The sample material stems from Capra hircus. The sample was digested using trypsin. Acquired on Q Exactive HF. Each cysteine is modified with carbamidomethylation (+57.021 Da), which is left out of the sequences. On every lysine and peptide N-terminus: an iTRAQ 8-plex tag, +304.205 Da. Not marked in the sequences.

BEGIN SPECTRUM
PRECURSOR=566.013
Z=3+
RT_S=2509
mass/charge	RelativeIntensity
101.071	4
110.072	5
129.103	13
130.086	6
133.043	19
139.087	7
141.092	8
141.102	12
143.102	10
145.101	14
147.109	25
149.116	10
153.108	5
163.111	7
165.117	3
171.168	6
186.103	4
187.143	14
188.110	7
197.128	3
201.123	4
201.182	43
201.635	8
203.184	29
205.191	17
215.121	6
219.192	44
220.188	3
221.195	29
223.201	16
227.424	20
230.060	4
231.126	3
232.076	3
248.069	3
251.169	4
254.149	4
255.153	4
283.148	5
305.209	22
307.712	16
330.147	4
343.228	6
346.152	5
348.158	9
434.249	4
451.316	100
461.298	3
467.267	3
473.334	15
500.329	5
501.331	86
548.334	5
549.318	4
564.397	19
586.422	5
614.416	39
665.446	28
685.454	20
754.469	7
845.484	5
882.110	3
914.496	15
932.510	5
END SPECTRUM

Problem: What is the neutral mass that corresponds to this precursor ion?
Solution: Subtract 1.00728 from the m/z and multiply the result by 3: 1695.017 Da.

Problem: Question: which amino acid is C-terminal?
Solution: It is lysine (K).

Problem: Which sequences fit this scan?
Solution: PVIACSVTIK [99%]

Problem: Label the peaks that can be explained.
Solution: imm C(cam) at 133.043 | tag ion at 305.209 | y1 at 451.316 | a2 at 473.334 | b2 at 501.331 | y2 at 564.397 | a3 at 586.422 | b3 at 614.416 | y3 at 665.446 | b4 at 685.454 | b5 at 845.484 | b6-18 at 914.496 | b6 at 932.510